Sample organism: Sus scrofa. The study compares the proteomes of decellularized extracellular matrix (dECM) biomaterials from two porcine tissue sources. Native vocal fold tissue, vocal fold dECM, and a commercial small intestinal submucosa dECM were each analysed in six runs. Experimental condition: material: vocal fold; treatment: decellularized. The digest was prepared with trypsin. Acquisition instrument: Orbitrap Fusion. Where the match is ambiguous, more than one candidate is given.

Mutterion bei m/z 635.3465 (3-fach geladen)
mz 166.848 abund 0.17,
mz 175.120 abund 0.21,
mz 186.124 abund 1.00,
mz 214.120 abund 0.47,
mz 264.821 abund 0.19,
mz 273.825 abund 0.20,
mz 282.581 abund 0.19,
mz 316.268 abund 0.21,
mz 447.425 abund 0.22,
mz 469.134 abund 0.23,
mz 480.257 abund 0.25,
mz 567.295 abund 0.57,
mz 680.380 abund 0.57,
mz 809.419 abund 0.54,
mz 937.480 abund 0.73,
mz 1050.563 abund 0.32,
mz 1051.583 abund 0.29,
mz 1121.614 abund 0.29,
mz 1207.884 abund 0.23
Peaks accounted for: 175.120 [y1], 480.257 [y4], 567.295 [y5], 680.380 [y6], 809.419 [y7], 937.480 [y8], 1050.563 [y9], 1121.614 [y10], 214.120 [b2], 186.124 [a2]
Peptide matches:
  NVVASLAQALQELSTGFR (very strong, 99%)
PTMs: none
Formula: C83H138N24O27
Precursor error: +0.7 ppm
Explained intensity: 72%
Bond coverage: 9 of 17
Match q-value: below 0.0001
Residues the ladder does not order: N1-V2, V3-Q8, T15-F17